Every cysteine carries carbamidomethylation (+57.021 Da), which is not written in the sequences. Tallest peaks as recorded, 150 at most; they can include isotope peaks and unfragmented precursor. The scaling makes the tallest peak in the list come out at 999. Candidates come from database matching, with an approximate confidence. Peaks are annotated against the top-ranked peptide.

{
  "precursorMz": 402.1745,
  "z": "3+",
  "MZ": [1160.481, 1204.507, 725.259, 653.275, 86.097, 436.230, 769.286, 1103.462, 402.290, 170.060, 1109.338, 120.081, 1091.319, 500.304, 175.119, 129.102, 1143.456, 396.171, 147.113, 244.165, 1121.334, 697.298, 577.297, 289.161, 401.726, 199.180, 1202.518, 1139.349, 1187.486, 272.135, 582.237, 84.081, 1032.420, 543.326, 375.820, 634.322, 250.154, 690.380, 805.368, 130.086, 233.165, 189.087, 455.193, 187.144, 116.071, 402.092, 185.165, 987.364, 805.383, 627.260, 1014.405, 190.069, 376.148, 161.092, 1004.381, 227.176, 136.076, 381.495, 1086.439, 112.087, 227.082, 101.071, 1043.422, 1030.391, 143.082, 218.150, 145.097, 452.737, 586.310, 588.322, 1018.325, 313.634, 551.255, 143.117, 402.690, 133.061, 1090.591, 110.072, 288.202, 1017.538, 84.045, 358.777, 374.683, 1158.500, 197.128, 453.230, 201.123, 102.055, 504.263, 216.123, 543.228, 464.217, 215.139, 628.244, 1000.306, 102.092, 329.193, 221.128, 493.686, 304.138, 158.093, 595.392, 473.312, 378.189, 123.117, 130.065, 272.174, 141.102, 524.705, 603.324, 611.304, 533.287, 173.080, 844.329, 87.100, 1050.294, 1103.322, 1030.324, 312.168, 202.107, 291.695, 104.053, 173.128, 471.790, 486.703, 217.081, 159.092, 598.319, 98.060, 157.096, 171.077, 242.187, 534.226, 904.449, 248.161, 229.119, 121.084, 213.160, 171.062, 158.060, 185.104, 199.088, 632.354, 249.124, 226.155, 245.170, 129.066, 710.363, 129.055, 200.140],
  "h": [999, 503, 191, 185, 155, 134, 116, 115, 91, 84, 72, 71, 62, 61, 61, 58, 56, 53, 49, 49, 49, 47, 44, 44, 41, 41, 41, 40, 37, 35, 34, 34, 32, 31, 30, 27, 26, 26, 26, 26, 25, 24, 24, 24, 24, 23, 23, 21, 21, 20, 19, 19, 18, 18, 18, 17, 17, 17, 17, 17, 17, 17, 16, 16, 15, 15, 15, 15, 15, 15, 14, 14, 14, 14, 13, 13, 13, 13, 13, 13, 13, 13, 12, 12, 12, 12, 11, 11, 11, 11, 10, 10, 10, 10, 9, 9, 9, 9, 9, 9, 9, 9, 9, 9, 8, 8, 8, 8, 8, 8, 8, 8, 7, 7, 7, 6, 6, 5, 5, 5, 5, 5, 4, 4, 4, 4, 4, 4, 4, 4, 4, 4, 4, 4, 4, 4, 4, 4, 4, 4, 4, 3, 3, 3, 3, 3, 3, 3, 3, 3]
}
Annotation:
imm. Q-NH3	84.045
imm. L/I	86.097
imm. L/I iso1	87.100
imm. Q	101.071
imm. M	104.053
imm. R-NH3	112.087
imm. F	120.081
imm. F iso1	121.084
a2	145.097
y1-NH3	158.093
y1	175.119
y2-NH3	272.135
y2	289.161
prec-H2O^3+	396.171
y3	436.230
y9-H2O^2+	543.228
b7	769.286
y8-H2O	1014.405
b9	1030.391
y8	1032.420
y9-NH3	1086.439
y9	1103.462
prec	1204.507
Proposed sequence: TAQALMDFNR plus a calcium ion in place of two protons (+37.947 Da), site not determined (probable)

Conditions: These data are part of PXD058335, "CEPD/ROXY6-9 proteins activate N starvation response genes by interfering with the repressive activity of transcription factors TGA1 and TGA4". The sample analysed here came from Arabidopsis thaliana. Cleaved with trypsin. For these measurements the instrument was Q Exactive HF. Peaks come from MaxQuant's processed lists, in which most multiply charged fragments are given as 1+.